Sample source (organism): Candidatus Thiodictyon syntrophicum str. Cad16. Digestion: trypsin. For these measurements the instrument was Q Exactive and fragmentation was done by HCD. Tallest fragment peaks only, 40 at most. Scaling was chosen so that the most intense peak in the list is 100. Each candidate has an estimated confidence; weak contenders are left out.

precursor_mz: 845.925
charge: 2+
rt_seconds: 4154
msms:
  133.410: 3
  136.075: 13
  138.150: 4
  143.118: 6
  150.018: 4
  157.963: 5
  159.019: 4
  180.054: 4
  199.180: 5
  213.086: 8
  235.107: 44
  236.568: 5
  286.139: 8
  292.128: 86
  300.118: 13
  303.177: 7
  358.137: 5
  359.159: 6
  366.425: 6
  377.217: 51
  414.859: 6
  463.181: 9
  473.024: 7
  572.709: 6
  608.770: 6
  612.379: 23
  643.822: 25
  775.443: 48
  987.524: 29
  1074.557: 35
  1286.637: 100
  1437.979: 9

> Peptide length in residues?
The peptide has 15 residues.

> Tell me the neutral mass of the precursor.
That works out to 1689.835 Da: (m/z − 1.00728) × 2.

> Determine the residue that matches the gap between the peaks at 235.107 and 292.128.
The difference is 57.021, which corresponds to glycine (G), residue mass 57.021.

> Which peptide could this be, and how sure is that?
- YAGLPDSPDYPLVQR (high, 99%)

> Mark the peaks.
- 303.177: y2
- 612.379: y5
- 775.443: y6
- 987.524: y8
- 1074.557: y9
- 1286.637: y11
- 643.822: y11++
- 235.107: b2
- 292.128: b3
- 213.086: int(PD)
- 300.118: int(PDS)
- 463.181: int(SPDY)
- 136.075: immonium Y

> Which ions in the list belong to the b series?
b2 and b3.

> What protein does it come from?
O-acetylhomoserine aminocarboxypropyltransferase (THSYN_21700, A0A2K8UCH9), residues 316 to 330.